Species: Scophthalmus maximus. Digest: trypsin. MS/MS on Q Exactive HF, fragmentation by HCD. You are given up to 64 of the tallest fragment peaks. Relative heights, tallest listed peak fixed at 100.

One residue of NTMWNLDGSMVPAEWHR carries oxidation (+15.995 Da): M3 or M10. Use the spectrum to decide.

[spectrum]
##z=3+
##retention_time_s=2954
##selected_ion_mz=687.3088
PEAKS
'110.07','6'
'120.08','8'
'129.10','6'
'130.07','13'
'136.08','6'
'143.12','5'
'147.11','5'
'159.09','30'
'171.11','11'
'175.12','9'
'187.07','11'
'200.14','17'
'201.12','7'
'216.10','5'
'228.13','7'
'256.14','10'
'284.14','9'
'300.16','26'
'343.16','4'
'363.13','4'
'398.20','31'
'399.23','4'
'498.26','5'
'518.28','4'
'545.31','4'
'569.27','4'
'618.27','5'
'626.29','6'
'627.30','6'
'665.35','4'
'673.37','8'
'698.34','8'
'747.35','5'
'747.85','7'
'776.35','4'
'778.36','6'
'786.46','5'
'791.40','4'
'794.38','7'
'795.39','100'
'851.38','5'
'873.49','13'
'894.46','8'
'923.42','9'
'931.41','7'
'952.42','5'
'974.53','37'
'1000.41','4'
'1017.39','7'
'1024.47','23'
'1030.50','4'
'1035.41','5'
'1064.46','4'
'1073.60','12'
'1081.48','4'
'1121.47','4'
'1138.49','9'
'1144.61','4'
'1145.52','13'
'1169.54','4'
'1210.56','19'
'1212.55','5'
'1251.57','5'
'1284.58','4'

The modification lies on M3, hence NTM[Oxidation]WNLDGSMVPAEWHR. A fit to b(6) at 776.35, b(9) at 1035.41 and y(10) at 1169.54 is obtained with M3 and not with M10.

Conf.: near certain, 99%
Peak annotations: y(1) at 175.12 | y(3) at 498.26 | y(4) at 627.30 | y(5) at 698.34 | y(6) at 795.39 | y(6)^2 at 398.20 | y(7) at 894.46 | y(10) at 1169.54 | y(11) at 1284.58 | b(2) at 216.10 | b(3) at 363.13 | b(6) at 776.35 | b(9) at 1035.41 | y(6)-NH3 at 778.36 | y(13)-H2O^2 at 747.35 | y(13)-NH3^2 at 747.85 | internal-NLD at 343.16 | immonium H at 110.07 | immonium W at 159.09
Probably mixed in: LGETSVNHNNANPWWTEEFSHFK (4+, m/z 686.82): y(1) at 147.11 | b(2) at 171.11 | b(3) at 300.16 | y(6) at 794.38 | y(7) at 923.42 | y(8) at 1024.47 | y(9) at 1210.56 | b(12) at 1251.57